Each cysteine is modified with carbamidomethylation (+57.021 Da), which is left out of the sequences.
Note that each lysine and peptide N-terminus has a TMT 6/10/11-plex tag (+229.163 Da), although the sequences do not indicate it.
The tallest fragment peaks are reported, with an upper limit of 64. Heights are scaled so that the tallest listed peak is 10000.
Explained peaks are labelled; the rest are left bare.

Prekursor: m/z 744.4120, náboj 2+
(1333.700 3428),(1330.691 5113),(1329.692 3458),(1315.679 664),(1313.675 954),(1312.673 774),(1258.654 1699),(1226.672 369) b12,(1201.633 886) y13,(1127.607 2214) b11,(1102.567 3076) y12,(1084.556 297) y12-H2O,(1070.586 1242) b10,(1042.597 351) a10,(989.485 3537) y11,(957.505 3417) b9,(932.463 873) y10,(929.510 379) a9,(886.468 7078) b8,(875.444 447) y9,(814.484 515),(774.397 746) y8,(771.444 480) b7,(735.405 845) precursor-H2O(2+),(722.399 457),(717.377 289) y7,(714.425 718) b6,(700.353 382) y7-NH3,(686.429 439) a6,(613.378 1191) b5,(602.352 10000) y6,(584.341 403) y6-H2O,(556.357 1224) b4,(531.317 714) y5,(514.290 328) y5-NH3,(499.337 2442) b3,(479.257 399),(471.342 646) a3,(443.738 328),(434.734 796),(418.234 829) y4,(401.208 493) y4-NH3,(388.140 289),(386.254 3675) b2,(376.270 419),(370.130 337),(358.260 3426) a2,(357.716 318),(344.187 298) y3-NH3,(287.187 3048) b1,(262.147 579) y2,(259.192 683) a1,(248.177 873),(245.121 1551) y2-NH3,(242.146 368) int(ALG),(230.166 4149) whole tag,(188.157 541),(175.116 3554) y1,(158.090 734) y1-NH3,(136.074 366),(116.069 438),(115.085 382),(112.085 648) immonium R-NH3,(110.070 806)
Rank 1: GVLGGTGDALGVSR
Match confidence: very high
Mods: only the fixed ones
Molecular formula: C60[13C]4H111N18[15N]O21
Monoisotopic mass: 1486.8306 Da
Error: -14.2 ppm
Intensity explained: 75%
Backbone bonds with an ion: 13 of 13
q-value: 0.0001
Protein's organism: Mus musculus
Stretches of unproven order: none

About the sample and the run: Organism of origin: Mus musculus. Experimental condition: run type: fraction series; material: striatum; mixed conditions: vehicle + L-dopa and sitagliptin + L-dopa; fraction: fraction 01. Proteolysis was carried out with trypsin. The peptide ions were fragmented by HCD; the mass spectrometer was Orbitrap Exploris 240.